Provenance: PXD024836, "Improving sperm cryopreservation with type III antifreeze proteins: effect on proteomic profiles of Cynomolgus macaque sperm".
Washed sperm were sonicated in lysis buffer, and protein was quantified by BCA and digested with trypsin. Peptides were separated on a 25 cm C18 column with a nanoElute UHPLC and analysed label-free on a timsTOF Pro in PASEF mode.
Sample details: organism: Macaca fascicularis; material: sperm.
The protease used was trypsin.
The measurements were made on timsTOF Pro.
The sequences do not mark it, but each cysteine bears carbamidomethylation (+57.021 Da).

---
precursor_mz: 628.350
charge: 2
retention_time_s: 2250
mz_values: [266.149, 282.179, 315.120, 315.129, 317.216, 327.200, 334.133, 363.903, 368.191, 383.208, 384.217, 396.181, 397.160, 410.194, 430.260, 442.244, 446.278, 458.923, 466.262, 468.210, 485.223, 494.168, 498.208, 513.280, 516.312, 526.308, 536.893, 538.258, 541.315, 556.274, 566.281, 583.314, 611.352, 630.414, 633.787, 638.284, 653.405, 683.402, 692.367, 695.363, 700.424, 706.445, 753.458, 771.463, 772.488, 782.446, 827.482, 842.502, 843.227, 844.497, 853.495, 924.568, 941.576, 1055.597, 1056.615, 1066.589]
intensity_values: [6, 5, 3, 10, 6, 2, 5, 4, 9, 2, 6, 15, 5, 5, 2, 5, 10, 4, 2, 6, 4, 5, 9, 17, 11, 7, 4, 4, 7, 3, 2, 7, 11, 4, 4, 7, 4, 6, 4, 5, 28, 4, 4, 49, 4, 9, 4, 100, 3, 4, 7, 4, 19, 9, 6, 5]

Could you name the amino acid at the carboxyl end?
Lysine, written K.

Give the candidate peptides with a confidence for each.
EANVAAAIAQGIK (99%)

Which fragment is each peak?
315.129: b3 | 317.216: y3 | 327.200: AAAI internal | 396.181: b4-H2O | 468.210: b5-NH3 | 485.223: b5 | 516.312: y5 | 538.258: b6-H2O | 556.274: b6 | 683.402: y7-NH3 | 700.424: y7 | 771.463: y8 | 842.502: y9 | 941.576: y10 | 1055.597: y11